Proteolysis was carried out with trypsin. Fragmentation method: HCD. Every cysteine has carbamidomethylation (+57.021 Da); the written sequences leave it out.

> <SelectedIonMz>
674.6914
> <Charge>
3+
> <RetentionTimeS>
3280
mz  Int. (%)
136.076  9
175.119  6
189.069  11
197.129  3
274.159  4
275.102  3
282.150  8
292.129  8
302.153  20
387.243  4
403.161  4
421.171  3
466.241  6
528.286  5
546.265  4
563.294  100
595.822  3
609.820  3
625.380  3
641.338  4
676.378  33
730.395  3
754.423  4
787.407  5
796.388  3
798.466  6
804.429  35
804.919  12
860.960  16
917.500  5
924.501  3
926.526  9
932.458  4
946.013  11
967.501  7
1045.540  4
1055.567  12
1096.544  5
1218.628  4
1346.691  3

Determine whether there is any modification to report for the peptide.
No, there is none to report.

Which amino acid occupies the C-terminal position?
Arginine, symbol R.

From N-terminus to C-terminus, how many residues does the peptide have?
Residue count: 17.

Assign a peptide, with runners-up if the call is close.
MGILGRGLQEYQLPYQR
Match probability: 99%
Other contenders: none

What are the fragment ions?
imm. Y 136.076
y1 175.119
b2 189.069
a3 274.159
y4^2 282.150
int. YQ 292.129
b3 302.153
int. QEY-H2O 403.161
int. QEY 421.171
y3 466.241
b10^2 528.286
y4-NH3 546.265
y4 563.294
b11^2 609.820
y5 676.378
b13^2 730.395
y6-NH3 787.407
b8 798.466
y6 804.429
y14^2 860.960
y15^2 917.500
b9 926.526
y16^2 946.013
y7 967.501
b10 1055.567
y8 1096.544
b11 1218.628
b12 1346.691